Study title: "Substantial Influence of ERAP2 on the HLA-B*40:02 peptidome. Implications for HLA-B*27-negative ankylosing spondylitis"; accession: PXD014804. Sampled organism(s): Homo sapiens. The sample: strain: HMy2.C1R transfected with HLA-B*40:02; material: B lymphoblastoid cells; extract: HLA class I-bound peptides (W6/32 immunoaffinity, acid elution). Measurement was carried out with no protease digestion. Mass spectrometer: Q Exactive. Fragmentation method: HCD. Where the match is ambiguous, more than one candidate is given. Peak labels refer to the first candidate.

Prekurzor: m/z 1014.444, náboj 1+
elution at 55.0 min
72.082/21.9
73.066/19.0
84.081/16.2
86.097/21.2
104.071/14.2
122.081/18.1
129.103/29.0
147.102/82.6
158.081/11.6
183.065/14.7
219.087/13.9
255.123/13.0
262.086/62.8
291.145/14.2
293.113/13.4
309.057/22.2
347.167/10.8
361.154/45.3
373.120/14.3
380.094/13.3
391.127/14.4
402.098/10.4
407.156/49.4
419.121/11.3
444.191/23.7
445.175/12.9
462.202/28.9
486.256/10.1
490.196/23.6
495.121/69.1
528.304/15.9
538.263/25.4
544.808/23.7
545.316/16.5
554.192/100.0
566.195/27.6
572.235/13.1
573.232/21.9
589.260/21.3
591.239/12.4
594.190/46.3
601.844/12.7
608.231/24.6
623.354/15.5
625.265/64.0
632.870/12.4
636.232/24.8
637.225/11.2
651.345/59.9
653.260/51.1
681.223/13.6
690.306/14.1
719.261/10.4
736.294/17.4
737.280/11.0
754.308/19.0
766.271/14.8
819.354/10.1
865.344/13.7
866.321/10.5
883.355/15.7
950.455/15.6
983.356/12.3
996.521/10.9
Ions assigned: 293.113: b2 +YE | 407.156: b3 +N | 554.192: b4 +M(ox) | 653.260: b5 +V | 754.308: b6 +T | 883.355: b7 +E | 490.196: b4-CH4SO | 589.260: b5-CH4SO | 636.232: b5-NH3 | 690.306: b6-CH4SO | 736.294: b6-H2O | 737.280: b6-NH3 | 819.354: b7-CH4SO | 865.344: b7-H2O | 866.321: b7-NH3 | 625.265: a5 | 361.154: int(NM(ox)V) | 373.120: int(ENM(ox)-H2O) | 391.127: int(ENM(ox)) | 462.202: int(NM(ox)VT) | 72.082: Imm-V | 86.097: Imm-L/I
Proposed sequence: YENM(ox)VTEI (99%)
PTMs: oxidation on M4; Formula: C43H67N9O17S; Calculated mass: 1013.4376 Da; Bonds covered: 6 of 7; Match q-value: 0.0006; Species: Homo sapiens; Precursor neutral mass: 1013.437 Da; Order not fixed by the main ion series: Y1-E2